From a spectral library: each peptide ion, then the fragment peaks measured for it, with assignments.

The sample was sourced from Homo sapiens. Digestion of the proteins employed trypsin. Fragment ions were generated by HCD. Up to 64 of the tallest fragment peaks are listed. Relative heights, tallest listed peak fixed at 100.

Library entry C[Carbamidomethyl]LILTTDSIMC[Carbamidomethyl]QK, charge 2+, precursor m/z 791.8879
110.072/3
120.082/7
129.103/7 [y1-H2O]
133.044/7 [a1]
136.076/3
147.114/4 [y1]
155.119/7
175.119/3
183.113/7
199.181/2 [LI-CO internal]
215.140/3 [LT internal]
227.176/4 [LI internal]
229.101/8
246.127/100 [a2]
257.161/2 [y2-H2O]
258.146/3 [y2-NH3]
261.159/3
274.122/89 [b2]
275.171/3 [y2]
289.098/3 [C[Carbamidomethyl]Q internal]
308.233/4
327.168/2
350.245/3
357.162/3
359.212/11 [a3]
387.206/67 [b3]
389.204/2
396.286/20
429.297/8
435.203/27 [y3]
472.293/2
500.298/6
531.289/2
562.314/3
563.319/15
566.244/23 [y4]
613.322/2
631.330/2
672.826/12
679.329/7 [y5]
766.356/14 [y6]
784.409/3
802.966/4
803.471/8
825.377/3
881.382/14 [y7]
882.396/3
883.401/3
947.551/4
982.432/31 [y8]
987.515/4
1050.472/2
1083.484/53 [y9]
1088.571/2
1095.002/4
1178.570/4 [y10-H2O]
1179.549/10 [y10-NH3]
1181.620/4
1196.565/67 [y10]
1216.626/11
1237.583/3
1247.616/3
1309.648/31 [y11]
1344.642/12
Confidence in the match: 99%

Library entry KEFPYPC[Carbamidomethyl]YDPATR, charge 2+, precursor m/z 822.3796
129.102/34
130.086/5
136.076/11 [Imm-Y]
147.113/10
175.119/11 [y1]
229.119/6
230.150/5 [a2]
231.149/8
233.129/10 [PY-CO internal]
240.134/16 [b2-H2O]
241.155/28
245.128/6 [FP internal]
258.091/4 [PC[Carbamidomethyl] internal]
258.145/12 [b2]
261.124/7 [PY internal]
265.119/4
294.148/7
332.193/6
370.197/20
377.218/4 [a3]
386.241/4
387.203/12 [b3-H2O]
405.213/14 [b3]
408.193/6 [FPY internal]
427.230/6 [y4-NH3]
444.256/100 [y4]
490.218/13 [y8²⁺]
533.261/5
536.181/11 [PC[Carbamidomethyl]YD internal]
543.738/4
606.286/4
662.314/6
665.329/4 [b5]
670.807/4
727.365/5
758.386/4
758.880/8
759.383/9
759.476/6
790.880/9
796.296/4 [PYPC[Carbamidomethyl]YD internal]
855.457/4
882.377/5 [y7]
919.454/10
957.429/4
979.430/40 [y8]
983.452/4
984.512/5
1048.499/6
1086.467/6
1142.496/11 [y9]
1147.562/5
1199.553/5
1200.496/4 [b9]
1211.562/7
1239.547/34 [y10]
1340.598/5
1386.615/7 [y11]
Confidence in the match: 99%